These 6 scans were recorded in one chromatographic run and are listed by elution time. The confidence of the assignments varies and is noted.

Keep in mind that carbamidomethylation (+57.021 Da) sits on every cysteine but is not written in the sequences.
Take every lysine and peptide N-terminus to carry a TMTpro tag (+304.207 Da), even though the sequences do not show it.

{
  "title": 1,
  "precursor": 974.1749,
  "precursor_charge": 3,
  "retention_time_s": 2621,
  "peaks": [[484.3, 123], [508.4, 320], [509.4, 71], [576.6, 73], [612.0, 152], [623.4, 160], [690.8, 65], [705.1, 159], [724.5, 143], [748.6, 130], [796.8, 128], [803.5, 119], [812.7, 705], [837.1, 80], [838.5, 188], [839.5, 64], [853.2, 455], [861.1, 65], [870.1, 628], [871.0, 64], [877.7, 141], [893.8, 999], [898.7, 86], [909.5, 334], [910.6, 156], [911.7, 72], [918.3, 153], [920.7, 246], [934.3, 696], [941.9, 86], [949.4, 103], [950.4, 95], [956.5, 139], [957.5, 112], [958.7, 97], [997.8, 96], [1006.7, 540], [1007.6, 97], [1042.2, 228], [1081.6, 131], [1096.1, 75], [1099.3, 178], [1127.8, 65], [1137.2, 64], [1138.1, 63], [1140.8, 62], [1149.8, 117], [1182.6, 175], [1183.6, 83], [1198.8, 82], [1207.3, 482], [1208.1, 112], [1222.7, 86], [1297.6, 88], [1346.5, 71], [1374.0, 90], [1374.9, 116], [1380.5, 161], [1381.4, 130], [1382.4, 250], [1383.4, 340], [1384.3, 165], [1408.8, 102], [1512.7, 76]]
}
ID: KTEPSAWSQDTGDANTN(deam)GK
Probability: 0.99
Chemical formula: C106[13C]21H201N27[15N]6O44
Calculated mass: 2919.5032 Da
Cleavages seen: 13 of 18
Species: Homo sapiens
Order not shown by the fragments: K1-E3, P4-S5, S8-Q9, G18-K19
Marked peaks:
ion	m/z
y2+	508.4
y3+	623.4
y4+	724.5
y5+	838.5
y6+	909.5
y8+	1081.6
y9+	1182.6
y10+	1297.6
y12+	1512.7
b3++	484.3
b5++	576.6
b6+	1222.7
b6++	612.0
b7+	1408.8
b9++	812.7
b10++	870.1
b11++	920.7
b12++	949.4
b13++	1006.7
b15++	1099.3
b16++	1149.8
b17++	1207.3
b9-H2O++	803.5
b10-H2O++	861.1
b13-H2O++	997.8
b16-H2O++	1140.8
b7++ or y11-NH3++	705.1
b8++ or y12-NH3++	748.6
b14++ or y17++	1042.2
y2+ M+1	509.4
y5+ M+1	839.5
y6+ M+1	910.6
y9+ M+1	1183.6

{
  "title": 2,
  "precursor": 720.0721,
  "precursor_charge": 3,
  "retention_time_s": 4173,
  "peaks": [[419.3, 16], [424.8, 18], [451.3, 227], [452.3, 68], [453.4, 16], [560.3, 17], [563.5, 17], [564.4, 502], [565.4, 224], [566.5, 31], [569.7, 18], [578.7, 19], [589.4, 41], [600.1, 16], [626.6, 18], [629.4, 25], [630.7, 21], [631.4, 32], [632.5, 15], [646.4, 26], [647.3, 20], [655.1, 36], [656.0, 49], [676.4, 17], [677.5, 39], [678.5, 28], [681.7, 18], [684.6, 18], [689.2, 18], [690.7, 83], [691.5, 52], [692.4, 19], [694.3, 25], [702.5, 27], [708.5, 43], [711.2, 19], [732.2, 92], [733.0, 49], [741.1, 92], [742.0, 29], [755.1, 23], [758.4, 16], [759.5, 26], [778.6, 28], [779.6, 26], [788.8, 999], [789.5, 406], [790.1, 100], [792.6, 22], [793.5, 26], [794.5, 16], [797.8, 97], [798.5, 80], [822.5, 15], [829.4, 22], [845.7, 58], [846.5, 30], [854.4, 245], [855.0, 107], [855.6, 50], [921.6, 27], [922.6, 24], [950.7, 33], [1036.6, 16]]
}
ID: DASLMVTN(deam)DGATILK
Probability: 0.85
Chemical formula: C81[13C]14H162N18[15N]4O31S
Calculated mass: 2157.1848 Da
Cleavages seen: 5 of 14
Species: Homo sapiens
Order not shown by the fragments: D1-V6, T7-A11
Marked peaks:
ion	m/z
y1+	451.3
y2+	564.4
y3+	677.5
y4+	778.6
b6+	921.6
b11++	690.7
b12++	741.1
b13++	797.8
b14++	854.4
b13-H2O++	788.8
y1+ M+1	452.3
y2+ M+1	565.4

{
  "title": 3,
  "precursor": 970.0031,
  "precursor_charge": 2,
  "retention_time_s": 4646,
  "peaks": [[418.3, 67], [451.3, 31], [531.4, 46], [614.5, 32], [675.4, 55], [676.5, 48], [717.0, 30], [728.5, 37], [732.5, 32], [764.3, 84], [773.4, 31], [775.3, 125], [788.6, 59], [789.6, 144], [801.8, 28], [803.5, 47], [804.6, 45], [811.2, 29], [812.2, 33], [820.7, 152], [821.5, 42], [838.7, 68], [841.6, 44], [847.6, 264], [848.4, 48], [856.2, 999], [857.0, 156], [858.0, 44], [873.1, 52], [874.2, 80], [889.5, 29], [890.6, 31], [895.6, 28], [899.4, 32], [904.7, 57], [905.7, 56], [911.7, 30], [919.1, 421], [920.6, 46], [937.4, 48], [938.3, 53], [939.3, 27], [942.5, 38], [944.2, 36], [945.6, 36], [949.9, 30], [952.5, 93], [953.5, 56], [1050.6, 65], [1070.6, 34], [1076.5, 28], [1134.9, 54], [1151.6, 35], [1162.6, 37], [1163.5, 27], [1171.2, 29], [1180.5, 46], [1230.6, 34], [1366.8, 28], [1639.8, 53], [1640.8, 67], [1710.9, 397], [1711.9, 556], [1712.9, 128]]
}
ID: IISNASCTTNCLAPL
Probability: 0.90
Chemical formula: C75[13C]7H140N20[15N]2O27S2
Calculated mass: 1937.9875 Da
Cleavages seen: 10 of 14
Species: Homo sapiens
Order not shown by the fragments: S3-N4, T9-N10, C11-L12, P14-L15
Marked peaks:
ion	m/z
y8+	889.5
b1+	418.3
b2+	531.4
b4+	732.5
b5+	803.5
b6+	890.6
b7+	1050.6
b8+	1151.6
b10+	1366.8
b12+	1639.8
b13+	1710.9
b12+ M+1	1640.8

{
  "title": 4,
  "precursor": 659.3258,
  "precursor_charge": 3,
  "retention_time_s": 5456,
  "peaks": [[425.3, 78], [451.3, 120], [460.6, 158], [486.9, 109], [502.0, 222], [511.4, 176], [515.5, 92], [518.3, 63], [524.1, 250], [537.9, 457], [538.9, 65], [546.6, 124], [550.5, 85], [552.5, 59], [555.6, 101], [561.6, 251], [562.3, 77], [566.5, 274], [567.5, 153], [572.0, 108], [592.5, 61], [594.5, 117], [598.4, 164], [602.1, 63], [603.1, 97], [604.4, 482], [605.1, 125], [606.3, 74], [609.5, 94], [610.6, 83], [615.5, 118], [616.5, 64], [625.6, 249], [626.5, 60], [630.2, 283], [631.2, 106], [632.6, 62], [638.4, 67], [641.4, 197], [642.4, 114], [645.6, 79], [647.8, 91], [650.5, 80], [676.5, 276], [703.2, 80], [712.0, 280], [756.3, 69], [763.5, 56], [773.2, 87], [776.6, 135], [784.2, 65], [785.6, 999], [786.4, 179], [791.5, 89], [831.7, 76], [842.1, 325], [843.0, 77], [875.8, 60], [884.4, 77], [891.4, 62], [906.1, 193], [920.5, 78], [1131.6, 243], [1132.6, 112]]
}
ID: VAMQDATAQMAM(ox)LQF
Probability: 0.90
Chemical formula: C78[13C]7H139N19[15N]2O26S3
Calculated mass: 1974.9538 Da
Cleavages seen: 9 of 14
Species: Homo sapiens
Order not shown by the fragments: V1-A6
Marked peaks:
ion	m/z
y6+	756.3
y7+	884.4
b6+	920.5
b7++	511.4
b10++	676.5
b11++	712.0
b12++	785.6
b13++	842.1
b14++	906.1
b8-H2O++	537.9
b12-H2O++	776.6

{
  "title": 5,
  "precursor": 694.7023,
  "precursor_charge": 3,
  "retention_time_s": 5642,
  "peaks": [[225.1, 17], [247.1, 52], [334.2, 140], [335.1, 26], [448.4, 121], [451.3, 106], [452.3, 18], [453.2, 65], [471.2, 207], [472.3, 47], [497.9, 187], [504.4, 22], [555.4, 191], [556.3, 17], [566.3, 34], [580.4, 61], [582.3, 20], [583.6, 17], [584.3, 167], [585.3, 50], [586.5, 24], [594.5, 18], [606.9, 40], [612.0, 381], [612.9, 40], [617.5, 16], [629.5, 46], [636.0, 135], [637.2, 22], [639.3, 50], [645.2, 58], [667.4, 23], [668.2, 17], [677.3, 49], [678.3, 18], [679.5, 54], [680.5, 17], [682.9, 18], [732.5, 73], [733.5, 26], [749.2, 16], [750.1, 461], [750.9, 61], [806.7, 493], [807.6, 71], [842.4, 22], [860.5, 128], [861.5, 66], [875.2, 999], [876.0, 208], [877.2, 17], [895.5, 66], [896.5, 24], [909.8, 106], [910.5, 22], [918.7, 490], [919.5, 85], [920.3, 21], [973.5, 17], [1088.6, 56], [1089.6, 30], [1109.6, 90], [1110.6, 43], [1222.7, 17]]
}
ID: AQLDYVDLYLIHSPM
Probability: 0.99
Chemical formula: C90[13C]7H149N19[15N]2O27S
Calculated mass: 2081.0828 Da
Cleavages seen: 11 of 14
Species: Homo sapiens
Order not shown by the fragments: A1-Q2, Y9-L10, P14-M15
Marked peaks:
ion	m/z
y2+	247.1
y3+	334.2
y4+	471.2
y5+	584.3
y7+	860.5
y8+	973.5
y9+	1088.6
b2+	504.4
b3+	617.5
b4+	732.5
b5+	895.5
b5++	448.4
b6++	497.9
b7+	1109.6
b7++	555.4
b8+	1222.7
b8++	612.0
b10++	750.1
b11++	806.7
b12++	875.2
b13++	918.7
y4-H2O+	453.2
y5-H2O+	566.3
y6-H2O+	679.5
y7-H2O+	842.4
b13-H2O++	909.8
y4+ M+1	472.3
y6-H2O+ M+1	680.5
y7+ M+1	861.5
b5+ M+1	896.5
y9+ M+1	1089.6
b7+ M+1	1110.6

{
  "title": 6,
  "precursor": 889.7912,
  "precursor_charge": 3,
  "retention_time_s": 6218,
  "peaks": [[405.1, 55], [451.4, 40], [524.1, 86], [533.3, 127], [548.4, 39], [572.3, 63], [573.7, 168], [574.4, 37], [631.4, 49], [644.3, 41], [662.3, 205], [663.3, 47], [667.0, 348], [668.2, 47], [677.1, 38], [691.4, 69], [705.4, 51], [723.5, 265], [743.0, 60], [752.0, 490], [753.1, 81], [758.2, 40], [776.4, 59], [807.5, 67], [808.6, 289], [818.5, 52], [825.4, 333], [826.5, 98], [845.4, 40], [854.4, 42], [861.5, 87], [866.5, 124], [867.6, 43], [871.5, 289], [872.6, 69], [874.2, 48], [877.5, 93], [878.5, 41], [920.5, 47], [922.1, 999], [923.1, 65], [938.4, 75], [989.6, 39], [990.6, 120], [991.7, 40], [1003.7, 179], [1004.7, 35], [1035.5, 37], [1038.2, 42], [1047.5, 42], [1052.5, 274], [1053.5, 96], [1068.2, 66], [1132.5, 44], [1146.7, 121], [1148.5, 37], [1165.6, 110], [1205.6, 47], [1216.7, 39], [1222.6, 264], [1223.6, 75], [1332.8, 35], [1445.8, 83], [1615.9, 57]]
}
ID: GSELWLGVDALGLNIYEQN(deam)DR
Probability: 0.75
Could also be: GSELWLGVDALGLNIYEQ(deam)NDR, 0.20
The peaks do not settle the modification site.
Species: Homo sapiens
Marked peaks for the first candidate:
ion	m/z
y3+	405.1
y4+	533.3
y5+	662.3
y6+	825.4
y7+	938.4
y8+	1052.5
y9+	1165.6
y10+	1222.6
b4+	691.4
b5+	877.5
b6+	990.6
b7+	1047.5
b8+	1146.7
b10+	1332.8
b10++	667.0
b11+	1445.8
b11++	723.5
b12++	752.0
b13+	1615.9
b13++	808.6
b15++	922.1
b16++	1003.7
b17++	1068.2
y5-H2O+	644.3
y7-H2O+	920.5
y8-NH3+	1035.5
y9-NH3+	1148.5
y10-NH3+	1205.6
b12-H2O++	743.0
y5+ M+1	663.3
y6+ M+1	826.5
b5+ M+1	878.5
b6+ M+1	991.7
y8+ M+1	1053.5
y10+ M+1	1223.6

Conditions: Sample from Homo sapiens. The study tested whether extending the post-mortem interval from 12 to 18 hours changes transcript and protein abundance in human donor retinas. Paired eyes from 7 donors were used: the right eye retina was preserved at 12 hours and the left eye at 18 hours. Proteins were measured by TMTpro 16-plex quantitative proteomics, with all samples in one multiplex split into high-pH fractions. Proteolytic enzyme: trypsin. The measurements used Orbitrap Eclipse as the mass spectrometer and CID for fragmentation. MS2 resolution: low (0.5 m/z tolerance).